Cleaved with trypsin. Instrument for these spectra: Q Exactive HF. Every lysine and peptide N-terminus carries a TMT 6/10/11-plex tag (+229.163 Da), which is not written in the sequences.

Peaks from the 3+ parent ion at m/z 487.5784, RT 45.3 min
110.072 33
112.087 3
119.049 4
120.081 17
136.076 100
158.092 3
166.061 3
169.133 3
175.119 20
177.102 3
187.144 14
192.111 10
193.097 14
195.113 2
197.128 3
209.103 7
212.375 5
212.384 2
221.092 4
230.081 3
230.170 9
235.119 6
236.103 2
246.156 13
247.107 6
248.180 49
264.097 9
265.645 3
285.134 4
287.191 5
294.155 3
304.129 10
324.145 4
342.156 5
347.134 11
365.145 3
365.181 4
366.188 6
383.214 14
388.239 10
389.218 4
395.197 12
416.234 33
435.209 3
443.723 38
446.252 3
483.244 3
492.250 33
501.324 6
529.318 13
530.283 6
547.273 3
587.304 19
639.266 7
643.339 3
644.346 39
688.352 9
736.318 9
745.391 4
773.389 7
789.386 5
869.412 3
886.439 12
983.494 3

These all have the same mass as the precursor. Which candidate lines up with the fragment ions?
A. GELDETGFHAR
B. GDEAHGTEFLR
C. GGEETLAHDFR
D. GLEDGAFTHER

A, that is, GELDETGFHAR.

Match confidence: 99%
Assigned peaks: y1 = 175.119, y2 = 246.156, y3 = 383.214, y3++ = 192.111, y4 = 530.283, y4++ = 265.645, y5 = 587.304, y5++ = 294.155, y6 = 688.352, b1 = 287.191, b2 = 416.234, b3 = 529.318, b4 = 644.346, b5 = 773.389, y1-NH3 = 158.092, y3-NH3 = 366.188, a2 = 388.239, a3 = 501.324, a5 = 745.391, internal GFH = 342.156, H immonium = 110.072, R-NH3 immonium = 112.087, F immonium = 120.081, tag ion = 230.170